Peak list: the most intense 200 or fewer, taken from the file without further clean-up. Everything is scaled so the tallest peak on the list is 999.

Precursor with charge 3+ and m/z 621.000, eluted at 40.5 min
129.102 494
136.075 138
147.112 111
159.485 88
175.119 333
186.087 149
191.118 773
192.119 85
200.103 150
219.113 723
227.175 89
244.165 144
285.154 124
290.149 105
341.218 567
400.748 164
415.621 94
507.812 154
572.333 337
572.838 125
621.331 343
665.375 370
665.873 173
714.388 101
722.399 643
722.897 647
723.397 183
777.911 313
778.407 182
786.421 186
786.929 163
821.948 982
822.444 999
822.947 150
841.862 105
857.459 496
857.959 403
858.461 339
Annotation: y1 +R at 175.119, y6 2+ at 400.748, y8 2+ +TL at 507.812, y9 2+ +E at 572.333, y10 2+ +W at 665.375, y11 2+ +N at 722.399, y12 2+ +Q at 786.421, y13 2+ +A at 821.948, y14 2+ +A at 857.459, b2 +FA at 219.113, b3 +A at 290.149, y12-NH3 2+ at 777.911, a2 at 191.118, internal-AQ at 200.103, a2 13C at 192.119, y9 2+ 13C at 572.838, y10 2+ 13C at 665.873, y11 2+ 13C at 722.897, y11 2+ 13C2 at 723.397, y12-NH3 2+ 13C at 778.407, y12 2+ 13C at 786.929, y13 2+ 13C at 822.444, y13 2+ 13C2 at 822.947, y14 2+ 13C at 857.959, y14 2+ 13C2 at 858.461
Likeliest peptide: FAAQNWETLPKPFRR [near certain]
Mods: none
Monoisotopic mass: 1859.9795 Da
Share of listed intensity explained: 78%
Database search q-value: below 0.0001
Observed mass: 1859.978 Da

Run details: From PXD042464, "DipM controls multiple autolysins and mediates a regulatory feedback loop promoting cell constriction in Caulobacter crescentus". This one is from Caulobacter vibrioides. Sample conditions: strain: NA1000 derivative; material: cells; extract: anti-FLAG co-immunoprecipitation after formaldehyde crosslinking. Enzyme: trypsin. The spectra come from Q Exactive Plus, and fragmentation was by HCD.